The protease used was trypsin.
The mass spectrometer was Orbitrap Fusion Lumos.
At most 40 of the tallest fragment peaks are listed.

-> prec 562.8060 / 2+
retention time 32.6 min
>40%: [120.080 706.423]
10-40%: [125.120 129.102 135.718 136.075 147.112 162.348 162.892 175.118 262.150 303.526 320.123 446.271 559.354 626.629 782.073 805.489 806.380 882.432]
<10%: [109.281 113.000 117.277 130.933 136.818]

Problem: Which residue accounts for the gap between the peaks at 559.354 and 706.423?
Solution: With a residue mass of 147.068, phenylalanine (F) matches the gap of 147.069.

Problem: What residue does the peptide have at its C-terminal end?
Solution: It is lysine (K).

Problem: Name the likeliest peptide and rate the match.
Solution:
- DGFVFINGKK | almost certain

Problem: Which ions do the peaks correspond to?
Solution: {"120.080": "F immonium", "706.423": "y6", "805.489": "y7", "320.123": "b3", "129.102": "y1-H2O", "446.271": "y4", "147.112": "y1", "559.354": "y5"}

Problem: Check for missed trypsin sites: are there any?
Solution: Uncut after K9; total 1.